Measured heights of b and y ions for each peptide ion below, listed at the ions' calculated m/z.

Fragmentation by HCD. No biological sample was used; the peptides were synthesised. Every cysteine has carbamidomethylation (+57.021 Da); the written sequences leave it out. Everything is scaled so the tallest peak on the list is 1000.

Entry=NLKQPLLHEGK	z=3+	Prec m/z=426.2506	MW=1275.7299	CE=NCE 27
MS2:
147.113 = 91 y1
204.134 = 218 y2
228.134 = 196 b2
235.622 = 274 y4²⁺
242.648 = 26 b4²⁺
291.174 = 263 b5²⁺
292.164 = 134 y5²⁺
333.177 = 215 y3
347.716 = 27 b6²⁺
356.229 = 146 b3
397.232 = 418 y7²⁺
461.261 = 65 y8²⁺
470.236 = 815 y4
472.787 = 77 b8²⁺
484.288 = 736 b4
525.309 = 830 y9²⁺
537.309 = 92 b9²⁺
565.819 = 56 b10²⁺
581.341 = 142 b5
581.851 = 247 y10²⁺
583.320 = 1000 y5
694.425 = 141 b6
696.404 = 129 y6
793.457 = 794 y7
807.509 = 69 b7
921.515 = 64 y8
$$$$

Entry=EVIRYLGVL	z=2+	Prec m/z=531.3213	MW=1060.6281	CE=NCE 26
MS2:
132.102 = 896 y1
229.118 = 208 b2
231.170 = 200 y2
288.192 = 129 y3
342.202 = 40 b3
416.240 = 79 b7²⁺
498.303 = 48 b4
564.339 = 41 y5
661.367 = 57 b5
720.440 = 120 y6
774.451 = 364 b6
831.472 = 1000 b7
833.524 = 485 y7
930.541 = 841 b8
$$$$

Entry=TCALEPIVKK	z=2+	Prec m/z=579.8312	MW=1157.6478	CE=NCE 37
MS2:
147.113 = 205 y1
262.086 = 665 b2
275.208 = 469 y2
333.123 = 517 b3
374.276 = 368 y3
446.207 = 86 b4
487.360 = 31 y4
529.307 = 70 y9²⁺
575.249 = 31 b5
584.413 = 1000 y5
713.456 = 202 y6
826.540 = 385 y7
897.577 = 736 y8
1057.607 = 36 y9
$$$$

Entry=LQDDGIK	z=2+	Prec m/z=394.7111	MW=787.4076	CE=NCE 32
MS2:
147.113 = 1000 y1
242.150 = 149 b2
260.197 = 152 y2
317.218 = 640 y3
357.177 = 25 b3
432.245 = 534 y4
529.225 = 39 b5
547.272 = 689 y5
675.331 = 377 y6
$$$$

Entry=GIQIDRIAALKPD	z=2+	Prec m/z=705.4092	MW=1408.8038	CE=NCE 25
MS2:
134.045 = 8 y1
171.113 = 20 b2
231.098 = 1000 y2
299.171 = 58 b3
359.193 = 225 y3
412.255 = 12 b4
434.256 = 14 b8²⁺
442.272 = 21 y8²⁺
469.775 = 71 b9²⁺
472.277 = 26 y4
526.317 = 47 b10²⁺
527.282 = 17 b5
543.314 = 31 y5
556.327 = 6 y10²⁺
590.364 = 106 b11²⁺
614.351 = 15 y6
620.356 = 44 y11²⁺
638.890 = 126 b12²⁺
796.468 = 32 b7
867.505 = 91 b8
883.536 = 29 y8
938.542 = 171 b9
998.563 = 11 y9
1051.626 = 663 b10
1111.647 = 11 y10
1179.721 = 566 b11
$$$$

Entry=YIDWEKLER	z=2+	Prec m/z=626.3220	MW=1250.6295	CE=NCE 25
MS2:
175.119 = 124 y1
277.155 = 278 b2
304.162 = 60 y2
392.182 = 266 b3
417.246 = 120 y3
430.735 = 178 y6²⁺
488.248 = 808 y7²⁺
544.790 = 345 y8²⁺
545.341 = 211 y4
578.261 = 41 b4
674.383 = 249 y5
707.304 = 54 b5
835.398 = 11 b6
860.462 = 292 y6
948.483 = 30 b7
975.489 = 1000 y7
1077.525 = 67 b8
1088.573 = 35 y8
$$$$

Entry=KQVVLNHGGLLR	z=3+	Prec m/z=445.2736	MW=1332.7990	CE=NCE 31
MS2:
175.119 = 217 y1
201.147 = 15 y3²⁺
257.161 = 63 b2
258.169 = 6 y5²⁺
288.203 = 57 y2
326.698 = 463 y6²⁺
356.229 = 56 b3
383.720 = 205 y7²⁺
401.287 = 24 y3
410.245 = 57 b7²⁺
438.756 = 34 b8²⁺
440.262 = 419 y8²⁺
455.298 = 72 b4
458.309 = 255 y4
467.267 = 30 b9²⁺
489.796 = 369 y9²⁺
515.330 = 1000 y5
523.809 = 12 b10²⁺
539.330 = 464 y10²⁺
568.382 = 77 b5
603.359 = 164 y11²⁺
652.389 = 266 y6
682.425 = 99 b6
766.432 = 232 y7
879.516 = 182 y8
978.584 = 110 y9
1077.653 = 6 y10
$$$$

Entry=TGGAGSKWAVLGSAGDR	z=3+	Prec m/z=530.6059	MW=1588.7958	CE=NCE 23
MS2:
159.076 = 69 b2
175.119 = 27 y1
209.606 = 5 y4²⁺
216.098 = 63 b3
253.122 = 25 y5²⁺
281.633 = 27 y6²⁺
287.135 = 62 b4
290.146 = 7 y2
338.175 = 154 y7²⁺
344.156 = 9 b5
347.167 = 133 y3
373.185 = 15 b8²⁺
387.709 = 24 y8²⁺
408.704 = 119 b9²⁺
418.204 = 101 y4
431.188 = 18 b6
458.238 = 199 b10²⁺
505.237 = 203 y5
514.780 = 137 b11²⁺
516.267 = 9 y10²⁺
543.291 = 55 b12²⁺
559.283 = 19 b7
562.258 = 1000 y6
580.315 = 10 y11²⁺
586.807 = 21 b13²⁺
622.325 = 11 b14²⁺
623.831 = 23 y12²⁺
652.341 = 167 y13²⁺
675.342 = 398 y7
687.860 = 51 y14²⁺
716.371 = 202 y15²⁺
744.881 = 90 y16²⁺
745.363 = 82 b8
774.410 = 49 y8
816.400 = 263 b9
845.448 = 20 y9
915.468 = 471 b10
1028.552 = 33 b11
1031.527 = 9 y10
1085.574 = 9 b12
$$$$

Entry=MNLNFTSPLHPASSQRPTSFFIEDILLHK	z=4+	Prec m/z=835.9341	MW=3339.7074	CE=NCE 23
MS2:
147.113 = 66 y1
246.091 = 1000 b2
284.172 = 112 y2
359.175 = 286 b3
473.218 = 148 b4
620.286 = 162 b5
623.424 = 54 y5
729.392 = 176 y19³⁺
775.078 = 61 y20³⁺
780.427 = 74 y13²⁺
825.414 = 132 b22³⁺
845.124 = 464 y22³⁺
874.134 = 396 y23³⁺
907.817 = 608 y24³⁺
956.840 = 551 y25³⁺
966.023 = 62 y16²⁺
990.491 = 72 b18²⁺
994.854 = 811 y26³⁺
1009.539 = 225 y17²⁺
1032.549 = 683 y27³⁺
1034.007 = 72 b19²⁺
1045.057 = 49 y18²⁺
1065.541 = 126 b28³⁺
1070.563 = 166 y28³⁺
1093.584 = 410 y19²⁺
1162.113 = 82 y20²⁺
$$$$

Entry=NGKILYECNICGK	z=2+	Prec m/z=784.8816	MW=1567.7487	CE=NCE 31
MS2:
300.167 = 259 b3
364.165 = 520 y3
413.251 = 597 b4
526.335 = 336 b5
699.349 = 198 y11²⁺
751.323 = 397 y6
880.365 = 300 y7
1043.428 = 708 y8
1156.513 = 1000 y9
1205.598 = 223 b10
1269.597 = 684 y10
$$$$

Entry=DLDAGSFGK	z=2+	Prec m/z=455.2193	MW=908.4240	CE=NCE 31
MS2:
147.113 = 145 y1
204.134 = 252 y2
229.118 = 302 b2
344.145 = 194 b3
351.203 = 207 y3
415.182 = 23 b4
438.235 = 107 y4
495.256 = 309 y5
566.293 = 445 y6
681.320 = 1000 y7
794.404 = 25 y8
$$$$

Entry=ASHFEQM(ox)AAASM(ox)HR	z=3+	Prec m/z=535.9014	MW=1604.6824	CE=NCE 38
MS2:
156.593 = 15 y2²⁺
159.076 = 93 b2
175.119 = 467 y1
230.110 = 26 y3²⁺
273.626 = 113 y4²⁺
286.627 = 39 b5²⁺
296.135 = 346 b3
309.145 = 150 y5²⁺
312.178 = 256 y2
344.663 = 118 y6²⁺
350.656 = 299 b6²⁺
380.182 = 40 y7²⁺
424.174 = 423 b7²⁺
443.204 = 221 b4
459.213 = 108 y3
459.692 = 82 b8²⁺
546.245 = 550 y4
572.246 = 323 b5
617.282 = 1000 y5
688.320 = 582 y6
700.305 = 685 b6
759.357 = 254 y7
847.340 = 192 b7
918.377 = 91 b8
989.415 = 19 b9
$$$$